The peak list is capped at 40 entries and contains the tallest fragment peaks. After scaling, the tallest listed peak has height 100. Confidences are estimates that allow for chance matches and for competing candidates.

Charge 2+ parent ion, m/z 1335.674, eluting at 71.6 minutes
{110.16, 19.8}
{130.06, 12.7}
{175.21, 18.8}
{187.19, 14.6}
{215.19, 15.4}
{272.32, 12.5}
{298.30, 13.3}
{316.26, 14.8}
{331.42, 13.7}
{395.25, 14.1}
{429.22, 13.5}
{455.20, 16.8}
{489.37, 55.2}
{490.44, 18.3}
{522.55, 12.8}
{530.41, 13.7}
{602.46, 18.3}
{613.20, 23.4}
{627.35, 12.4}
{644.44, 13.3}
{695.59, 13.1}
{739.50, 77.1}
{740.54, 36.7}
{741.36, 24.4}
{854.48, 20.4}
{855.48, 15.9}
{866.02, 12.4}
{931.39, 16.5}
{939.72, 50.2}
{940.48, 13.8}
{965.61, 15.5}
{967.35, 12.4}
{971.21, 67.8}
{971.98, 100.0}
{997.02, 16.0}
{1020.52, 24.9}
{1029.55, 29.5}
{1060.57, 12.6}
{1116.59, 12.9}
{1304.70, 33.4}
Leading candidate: TLTIADN(+0.98)GVGM(+15.99)NRDEVIDHLGTIAK
Match confidence: likely
Neutral mass: 2669.333 Da
Annotation: 739.50 (y7), 971.21 (y18^2), 489.37 (y5), 740.54 (y7 isotope), 854.48 (y8), 110.16 (immonium H), 602.46 (y6), 490.44 (y5 isotope), 215.19 (b2), 316.26 (b3), 187.19 (a2), 331.42 (y3), 429.22 (b4), 298.30 (b3-H2O), 130.06 (y1-NH3)

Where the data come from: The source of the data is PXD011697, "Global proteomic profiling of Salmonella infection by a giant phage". Sampled organism(s): Salmonella phage SPN3US. Sample details: material: cells; medium: M9CA medium with glucose. Enzyme used for proteolysis: trypsin. Instrument: Orbitrap Fusion Lumos. Fragment m/z values are accurate only to about 0.5.